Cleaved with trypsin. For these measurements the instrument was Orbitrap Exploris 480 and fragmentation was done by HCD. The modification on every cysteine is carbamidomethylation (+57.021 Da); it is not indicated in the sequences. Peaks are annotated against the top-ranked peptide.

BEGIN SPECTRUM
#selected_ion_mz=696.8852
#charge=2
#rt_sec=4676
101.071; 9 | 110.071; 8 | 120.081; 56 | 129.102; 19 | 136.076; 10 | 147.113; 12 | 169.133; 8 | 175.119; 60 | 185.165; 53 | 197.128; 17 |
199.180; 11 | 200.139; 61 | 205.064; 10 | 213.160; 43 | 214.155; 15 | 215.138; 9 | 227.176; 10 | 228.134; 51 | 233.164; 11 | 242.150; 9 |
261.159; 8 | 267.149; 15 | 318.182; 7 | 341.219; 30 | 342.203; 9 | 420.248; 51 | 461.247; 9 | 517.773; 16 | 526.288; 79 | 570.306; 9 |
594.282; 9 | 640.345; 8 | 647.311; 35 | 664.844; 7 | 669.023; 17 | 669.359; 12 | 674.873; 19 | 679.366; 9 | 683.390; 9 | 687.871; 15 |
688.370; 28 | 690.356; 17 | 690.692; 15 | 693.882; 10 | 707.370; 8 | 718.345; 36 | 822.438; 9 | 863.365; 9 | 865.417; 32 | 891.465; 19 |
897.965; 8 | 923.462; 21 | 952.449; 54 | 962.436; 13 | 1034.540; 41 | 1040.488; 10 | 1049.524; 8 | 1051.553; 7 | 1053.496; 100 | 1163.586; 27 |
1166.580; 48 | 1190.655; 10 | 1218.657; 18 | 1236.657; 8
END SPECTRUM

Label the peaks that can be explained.
175.12 -> y1, 570.31 -> y4, 683.39 -> y5, 420.25 -> y6(2+), 526.29 -> y8(2+), 640.35 -> y10(2+), 213.16 -> b2, 342.20 -> b3, 1218.66 -> b10, 1034.54 -> y8-17, 517.77 -> y8-17(2+), 1163.59 -> y9-17, 185.17 -> a2, 1190.66 -> a10, 688.37 -> parent-17(2+), 120.08 -> Imm-F

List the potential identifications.
1. LVEPDRIFTFR 99%
Apparently also in the isolation window: NLLTSFAGESQAR/2 at m/z 697.35, with 228.13 -> b2, 341.22 -> b3, 461.25 -> y4, 647.31 -> y6, 718.35 -> y7, 865.42 -> y8, 952.45 -> y9, 1053.50 -> y10, 1166.58 -> y11